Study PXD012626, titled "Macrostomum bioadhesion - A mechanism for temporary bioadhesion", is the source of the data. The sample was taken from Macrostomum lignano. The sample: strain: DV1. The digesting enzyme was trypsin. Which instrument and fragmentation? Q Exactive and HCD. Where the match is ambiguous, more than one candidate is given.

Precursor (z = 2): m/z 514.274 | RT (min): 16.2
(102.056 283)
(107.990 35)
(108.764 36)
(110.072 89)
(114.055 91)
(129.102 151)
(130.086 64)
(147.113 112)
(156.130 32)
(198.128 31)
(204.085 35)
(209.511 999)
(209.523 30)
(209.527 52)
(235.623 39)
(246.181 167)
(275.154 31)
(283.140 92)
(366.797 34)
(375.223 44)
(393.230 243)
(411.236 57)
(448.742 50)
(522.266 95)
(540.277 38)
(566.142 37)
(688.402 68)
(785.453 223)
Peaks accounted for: 102.056 Imm-E; 114.055 b1; 129.102 y1-H2O; 130.086 y1-NH3; 147.113 y1; 246.181 y2; 283.140 int PGQ; 375.223 y3; 393.230 y7++; 411.236 int PGQK; 448.742 y8-H2O++; 540.277 int PGQKE; 688.402 y6; 785.453 y7
Putative peptide: [Acetyl]-AEPGQKEVK (99%)
Calculated mass: 1026.5346 Da | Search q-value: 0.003 | Observed mass: 1026.533 Da | Order not shown by the fragments: G4-K6